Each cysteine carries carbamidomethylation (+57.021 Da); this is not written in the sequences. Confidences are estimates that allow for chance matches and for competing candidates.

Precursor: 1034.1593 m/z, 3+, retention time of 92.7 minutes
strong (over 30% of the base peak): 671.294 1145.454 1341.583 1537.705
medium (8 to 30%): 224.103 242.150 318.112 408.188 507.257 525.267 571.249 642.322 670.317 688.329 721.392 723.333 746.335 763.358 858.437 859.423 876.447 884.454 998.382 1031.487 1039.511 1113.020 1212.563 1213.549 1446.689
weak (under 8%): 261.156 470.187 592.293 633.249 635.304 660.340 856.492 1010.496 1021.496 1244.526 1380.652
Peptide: QSDGVYLIYPSGPSVPVPVFCDMTTEGGK (strong, 90%)
Formula: C138H210N32O45S2
Protein match: Microfibril-associated glycoprotein 4 (MFAP4, P55083)
Residues: 50-78
Species: Homo sapiens
Peak labels: 261.156 -> y3, 470.187 -> b5-NH3, 525.267 -> int PSGPSV, 592.293 -> y6, 633.249 -> b6-NH3, 671.294 -> y12^2, 723.333 -> y7, 746.335 -> b7-NH3, 763.358 -> b7, 858.437 -> b8-H2O, 859.423 -> b8-NH3, 876.447 -> b8, 998.382 -> y9, 1021.496 -> b9-H2O, 1031.487 -> y20^2, 1039.511 -> b9, 1113.020 -> y21^2, 1145.454 -> y10, 1244.526 -> y11, 1341.583 -> y12, 1446.689 -> b14-H2O, 1537.705 -> y14

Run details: Species sampled: Homo sapiens. The sample: material: lung tissue; clinical group: lung adenocarcinoma tumor; method: nanoLC-MS/MS, Q Exactive Plus, data-dependent, label-free. Fragmentation used: HCD.